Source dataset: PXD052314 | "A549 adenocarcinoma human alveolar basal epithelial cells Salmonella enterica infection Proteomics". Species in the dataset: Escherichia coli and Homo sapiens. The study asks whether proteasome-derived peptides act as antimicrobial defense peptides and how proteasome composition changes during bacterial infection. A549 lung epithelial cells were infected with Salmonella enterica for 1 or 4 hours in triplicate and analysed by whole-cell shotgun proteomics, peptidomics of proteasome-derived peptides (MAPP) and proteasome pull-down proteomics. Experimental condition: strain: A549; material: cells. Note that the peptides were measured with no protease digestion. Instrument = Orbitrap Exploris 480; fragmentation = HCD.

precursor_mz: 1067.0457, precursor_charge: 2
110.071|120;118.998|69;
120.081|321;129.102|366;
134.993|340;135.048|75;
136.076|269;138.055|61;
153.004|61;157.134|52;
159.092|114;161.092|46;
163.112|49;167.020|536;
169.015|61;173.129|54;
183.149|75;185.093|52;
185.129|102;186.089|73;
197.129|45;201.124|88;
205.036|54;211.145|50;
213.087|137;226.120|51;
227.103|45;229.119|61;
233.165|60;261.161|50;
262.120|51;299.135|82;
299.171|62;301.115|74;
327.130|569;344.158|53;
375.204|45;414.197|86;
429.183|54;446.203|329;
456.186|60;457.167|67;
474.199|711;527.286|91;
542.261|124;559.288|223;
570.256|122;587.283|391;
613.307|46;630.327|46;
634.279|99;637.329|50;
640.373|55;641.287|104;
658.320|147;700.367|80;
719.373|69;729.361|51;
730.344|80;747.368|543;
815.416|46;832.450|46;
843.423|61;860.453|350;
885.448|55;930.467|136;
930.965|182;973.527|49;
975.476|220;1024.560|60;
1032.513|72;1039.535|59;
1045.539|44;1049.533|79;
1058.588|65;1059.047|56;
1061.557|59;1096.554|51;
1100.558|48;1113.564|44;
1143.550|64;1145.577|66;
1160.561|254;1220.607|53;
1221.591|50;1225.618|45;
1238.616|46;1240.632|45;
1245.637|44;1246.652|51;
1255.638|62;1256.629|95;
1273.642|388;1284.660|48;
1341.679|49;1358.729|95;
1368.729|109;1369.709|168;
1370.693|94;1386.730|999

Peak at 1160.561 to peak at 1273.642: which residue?
Subtraction gives 113.081, which matches the residue mass of leucine or isoleucine (L/I) (113.084).

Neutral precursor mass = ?
2132.077 Da. Working: subtract the proton mass 1.00728 from the m/z, then multiply by 2.

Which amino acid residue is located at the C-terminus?
Alanine (A)

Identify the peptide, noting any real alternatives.
KDDQFLLDGQLLPDNFIAA
Assignment confidence: confident

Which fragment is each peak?
m/z 1386.730: b12
m/z 474.199: internal-PDNF
m/z 327.130: internal-PDN
m/z 747.368: b6
m/z 587.283: internal-PDNFI
m/z 1273.642: b11
m/z 860.453: b7
m/z 120.081: imm F
m/z 1160.561: b10
m/z 975.476: b8
m/z 930.965: b16²⁺+i
m/z 1369.709: b12-NH3
m/z 658.320: internal-PDNFIA
m/z 930.467: b16²⁺
m/z 1368.729: b12-H2O
m/z 634.279: b5
m/z 1358.729: a12
m/z 1256.629: b11-NH3
m/z 414.197: internal-LDGQ
m/z 730.344: b6-NH3
m/z 301.115: internal-DGQ
m/z 1032.513: b9
m/z 719.373: a6
m/z 1143.550: b10-NH3
m/z 299.171: internal-GQL
m/z 1255.638: b11-H2O
m/z 843.423: b7-NH3
m/z 226.120: b2-H2O
m/z 729.361: b6-H2O
m/z 637.329: b11²⁺
m/z 973.527: y9
m/z 161.092: y2
m/z 375.204: internal-NFI
m/z 227.103: b2-NH3

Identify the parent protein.
S-formylglutathione hydrolase (ESD, P10768, Homo sapiens), residues 224 to 242.

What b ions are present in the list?
b5, b6, b7, b8, b9, b10, b11, b12 and b16.

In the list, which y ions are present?
y2 and y9.

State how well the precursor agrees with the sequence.
Compared with the calculated m/z (1067.0468), the error amounts to -1.0 ppm.